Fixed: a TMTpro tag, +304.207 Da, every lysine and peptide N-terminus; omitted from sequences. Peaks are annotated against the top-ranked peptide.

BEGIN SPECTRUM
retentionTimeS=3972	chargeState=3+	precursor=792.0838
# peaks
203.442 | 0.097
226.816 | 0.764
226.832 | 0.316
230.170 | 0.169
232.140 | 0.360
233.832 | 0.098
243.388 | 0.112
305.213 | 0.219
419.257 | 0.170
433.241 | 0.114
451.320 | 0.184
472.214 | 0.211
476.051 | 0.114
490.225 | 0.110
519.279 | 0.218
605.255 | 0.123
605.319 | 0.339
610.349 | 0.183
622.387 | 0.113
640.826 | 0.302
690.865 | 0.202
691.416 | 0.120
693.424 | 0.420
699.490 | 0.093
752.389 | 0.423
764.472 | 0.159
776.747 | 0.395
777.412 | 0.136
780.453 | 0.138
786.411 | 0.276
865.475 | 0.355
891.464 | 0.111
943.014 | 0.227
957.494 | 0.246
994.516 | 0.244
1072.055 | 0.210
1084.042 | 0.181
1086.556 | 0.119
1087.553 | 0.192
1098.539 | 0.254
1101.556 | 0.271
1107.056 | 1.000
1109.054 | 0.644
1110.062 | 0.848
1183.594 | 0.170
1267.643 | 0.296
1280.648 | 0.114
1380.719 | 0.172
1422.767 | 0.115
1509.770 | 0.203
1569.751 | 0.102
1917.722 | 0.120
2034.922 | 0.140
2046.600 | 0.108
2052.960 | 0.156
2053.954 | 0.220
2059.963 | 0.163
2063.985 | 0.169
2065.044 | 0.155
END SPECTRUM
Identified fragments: {"y2": 232.140, "y4": 490.225, "y5": 605.255, "y6++": 519.279, "y8": 1267.643, "y9": 1380.719, "y9++": 690.865, "y10": 1509.770, "b1": 419.257, "b3": 605.319, "b4": 752.389, "b5": 865.475, "b6": 994.516, "b11++": 943.014, "b13++": 1072.055, "y4-H2O": 472.214, "p-NH3+++": 786.411, "whole tag": 305.213}
Best match: NGEFIEITEKDT(fo)EGR
Match probability: 0.90
Modifications: formylation on T12
Calculated monoisotopic mass: 2373.2309 Da
Cleavages seen: 10 of 14
Measured neutral mass: 2373.230 Da

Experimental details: Peptides were produced with trypsin as the protease. Acquisition instrument: Orbitrap Fusion Lumos.